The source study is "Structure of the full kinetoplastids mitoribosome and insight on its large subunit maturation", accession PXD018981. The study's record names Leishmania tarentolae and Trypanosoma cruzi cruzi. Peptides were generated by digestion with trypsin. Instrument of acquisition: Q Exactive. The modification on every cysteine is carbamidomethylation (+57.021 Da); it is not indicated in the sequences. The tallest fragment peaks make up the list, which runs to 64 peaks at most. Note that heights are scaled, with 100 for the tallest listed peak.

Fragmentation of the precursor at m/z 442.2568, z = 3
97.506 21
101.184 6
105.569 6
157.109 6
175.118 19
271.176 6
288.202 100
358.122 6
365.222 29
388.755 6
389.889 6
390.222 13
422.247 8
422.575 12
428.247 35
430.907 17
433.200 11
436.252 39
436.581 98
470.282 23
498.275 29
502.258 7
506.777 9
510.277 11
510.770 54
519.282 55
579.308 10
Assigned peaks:
y1+	175.118
y2+	288.202
y6++	365.222
y9++	506.777
y10+++	390.222
b2++	157.109
b9++	519.282
y2-NH3+	271.176
b9-H2O++	510.277
b9-NH3++	510.770
precursor-H2O+++	436.252
precursor-NH3+++	436.581
Suggested sequence: RRPGEGRIDLR (prob. 0.90)
Modified residues: none | Chemical formula: C54H97N23O16 | Monoisotopic mass: 1323.7484 Da | Precursor error: +0.2 ppm | Backbone bonds with an ion: 5 of 10 | Neutral mass: 1323.749 Da